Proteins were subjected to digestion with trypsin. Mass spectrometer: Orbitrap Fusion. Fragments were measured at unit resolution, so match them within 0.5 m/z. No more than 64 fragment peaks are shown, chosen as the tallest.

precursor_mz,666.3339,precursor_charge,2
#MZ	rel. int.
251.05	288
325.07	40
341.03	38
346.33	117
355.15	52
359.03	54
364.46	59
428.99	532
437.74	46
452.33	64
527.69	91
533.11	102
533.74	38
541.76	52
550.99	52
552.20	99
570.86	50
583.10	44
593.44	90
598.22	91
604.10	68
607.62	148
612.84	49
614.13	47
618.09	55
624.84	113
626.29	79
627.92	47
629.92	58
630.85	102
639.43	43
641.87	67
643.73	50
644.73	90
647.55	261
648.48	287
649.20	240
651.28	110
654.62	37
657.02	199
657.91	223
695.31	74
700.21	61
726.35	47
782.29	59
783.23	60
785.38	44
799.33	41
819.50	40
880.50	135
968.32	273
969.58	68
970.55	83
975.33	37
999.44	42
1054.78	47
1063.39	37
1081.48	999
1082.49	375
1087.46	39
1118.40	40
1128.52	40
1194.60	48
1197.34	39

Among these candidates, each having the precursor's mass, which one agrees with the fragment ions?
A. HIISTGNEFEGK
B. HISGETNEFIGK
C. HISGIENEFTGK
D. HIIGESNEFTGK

Answer: D

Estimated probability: 99%
Assigned peaks:
b2: 251.05
b3-H2O: 346.33
y4: 452.33
b11 2+: 593.44
y11 2+: 598.22
y6: 695.31
y7: 782.29
b8: 880.50
y9: 968.32
a9: 999.44
y10-H2O: 1063.39
y10: 1081.48
y10 iso1: 1082.49
b10: 1128.52
y11: 1194.60